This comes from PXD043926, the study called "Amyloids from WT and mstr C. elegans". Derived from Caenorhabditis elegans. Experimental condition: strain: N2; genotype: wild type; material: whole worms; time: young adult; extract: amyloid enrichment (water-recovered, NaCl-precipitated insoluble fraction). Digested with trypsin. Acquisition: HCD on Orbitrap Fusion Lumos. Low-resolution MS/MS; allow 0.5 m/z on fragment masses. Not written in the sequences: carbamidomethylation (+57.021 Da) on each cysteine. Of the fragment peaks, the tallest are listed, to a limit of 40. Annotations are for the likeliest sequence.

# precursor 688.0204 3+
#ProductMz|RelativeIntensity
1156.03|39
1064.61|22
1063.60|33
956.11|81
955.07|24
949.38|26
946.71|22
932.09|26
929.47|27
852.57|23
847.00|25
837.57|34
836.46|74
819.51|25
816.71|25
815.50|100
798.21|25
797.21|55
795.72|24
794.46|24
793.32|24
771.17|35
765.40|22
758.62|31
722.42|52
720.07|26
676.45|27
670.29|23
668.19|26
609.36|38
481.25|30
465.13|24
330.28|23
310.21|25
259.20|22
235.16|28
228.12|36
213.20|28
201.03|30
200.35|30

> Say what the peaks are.
mz,ion
836.46,y6
722.42,y5
609.36,y4
228.12,b2
837.57,y6 iso1
1063.60,y8
481.25,y3
949.38,b16-H2O++ or y7
819.51,y6-NH3
310.21,y2
465.13,b8++
1064.61,y8 iso1

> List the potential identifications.
QVEEAEELANLNLQK(carb)YK
Estimated probability: 90%